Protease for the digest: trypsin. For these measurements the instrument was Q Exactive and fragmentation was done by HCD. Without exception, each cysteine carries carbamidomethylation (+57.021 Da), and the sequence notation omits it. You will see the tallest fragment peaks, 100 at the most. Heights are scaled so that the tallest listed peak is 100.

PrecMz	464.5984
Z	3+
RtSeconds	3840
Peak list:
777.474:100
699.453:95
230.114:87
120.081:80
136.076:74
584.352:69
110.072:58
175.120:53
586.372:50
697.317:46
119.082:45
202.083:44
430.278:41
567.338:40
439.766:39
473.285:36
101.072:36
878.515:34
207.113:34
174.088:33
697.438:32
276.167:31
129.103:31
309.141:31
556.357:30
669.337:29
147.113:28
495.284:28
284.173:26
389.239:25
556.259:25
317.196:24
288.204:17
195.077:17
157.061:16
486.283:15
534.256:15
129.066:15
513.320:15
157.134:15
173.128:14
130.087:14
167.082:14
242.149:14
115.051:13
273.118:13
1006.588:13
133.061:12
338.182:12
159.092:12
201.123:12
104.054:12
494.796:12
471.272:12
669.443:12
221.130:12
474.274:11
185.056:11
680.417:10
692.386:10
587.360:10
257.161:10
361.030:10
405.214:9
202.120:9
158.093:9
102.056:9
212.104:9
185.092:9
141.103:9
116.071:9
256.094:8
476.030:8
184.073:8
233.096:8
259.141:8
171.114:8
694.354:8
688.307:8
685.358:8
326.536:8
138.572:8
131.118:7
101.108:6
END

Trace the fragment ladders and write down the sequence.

Precursor m/z 464.5984 at 3+ works out to 1390.773 Da neutral mass.

Here is the y series, read from the C-terminus and starting from water plus a proton (19.018):
y1 175.120: +156.102 = R
y3 317.196: +142.076 = tentatively A + A
y4 430.278: +113.082 = L/I
y5 567.338: +137.060 = H
y6 680.417: +113.079 = L/I
y7 777.474: +97.057 = P
y8 878.515: +101.041 = T
y9 1006.588: +128.073 = Q
Difference between MH+ and the last y ion: 385.19 = an unresolved gap

Series: b; read from: N-terminus; start: a proton (1.007):
b2 202.083: +201.076 = maybe N + S; order not shown
b3 273.118: +71.035 = A

From b 273.118, y 1006.588 and the neutral mass: 113.08 = L/I

Sequence with mass gaps: {201.076}ALQTPLHL{142.076}R. Leu and Ile weigh the same, so both are written L.

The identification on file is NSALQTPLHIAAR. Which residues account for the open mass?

201.076: NS, 201.075 by calculation
142.076: AA, 142.074 by calculation
Peptide mass: 1390.768 Da (calculated).

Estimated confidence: very high, 99%
Annotated peaks: 175.120 = y1+ | 317.196 = y3+ | 430.278 = y4+ | 567.338 = y5+ | 284.173 = y5++ | 680.417 = y6+ | 777.474 = y7+ | 389.239 = y7++ | 878.515 = y8+ | 439.766 = y8++ | 1006.588 = y9+ | 202.083 = b2+ | 273.118 = b3+ | 158.093 = y1-NH3+ | 494.796 = y9-H2O++ | 495.284 = y9-NH3++ | 184.073 = b2-H2O+ | 185.056 = b2-NH3+ | 256.094 = b3-NH3+ | 694.354 = b7-H2O+ | 174.088 = a2+ | 101.072 = immonium Q | 110.072 = immonium H